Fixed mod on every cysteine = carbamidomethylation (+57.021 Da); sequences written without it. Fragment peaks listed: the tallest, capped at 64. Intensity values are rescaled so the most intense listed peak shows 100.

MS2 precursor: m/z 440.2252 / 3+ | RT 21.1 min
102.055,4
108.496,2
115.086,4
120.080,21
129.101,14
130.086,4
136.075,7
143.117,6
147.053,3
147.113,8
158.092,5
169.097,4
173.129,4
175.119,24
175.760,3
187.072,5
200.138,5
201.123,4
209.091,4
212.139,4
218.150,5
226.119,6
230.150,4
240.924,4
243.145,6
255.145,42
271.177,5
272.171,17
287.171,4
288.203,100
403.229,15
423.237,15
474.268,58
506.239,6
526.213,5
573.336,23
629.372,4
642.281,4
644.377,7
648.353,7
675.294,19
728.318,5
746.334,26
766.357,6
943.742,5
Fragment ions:
175.119	y1
288.203	y2
403.229	y3
474.268	y4
573.336	y5
287.171	y5^2+
644.377	y6
243.145	b2
675.294	b6
746.334	b7
158.092	y1-NH3
271.177	y2-NH3
226.119	b2-NH3
728.318	b7-H2O
187.072	internal-DA
212.139	internal-KT-H2O
230.150	internal-KT
102.055	immonium E
Possible peptides: {"NKTSEDAVADLR": 0.98}
Modifications: none
Elemental formula: C53H91N17O22
Theoretical neutral mass: 1317.6525 Da
Explained intensity: 60%
Bond coverage: 7 of 11
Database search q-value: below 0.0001
Protein match: Dihydroorotate dehydrogenase (quinone), mitochondrial (TGME49_210790, A0A125YJK1)
Residues: 338-349
Observed mass: 1317.654 Da
Residues whose order the peaks leave open: N1-K2, T3-D6

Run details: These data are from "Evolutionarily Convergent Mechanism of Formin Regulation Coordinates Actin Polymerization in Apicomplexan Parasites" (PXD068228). The sample was prepared from Toxoplasma gondii ME49. The sample: strain: ME49; extract: in-gel tryptic digest. Digestion: trypsin. Recorded on Orbitrap Eclipse.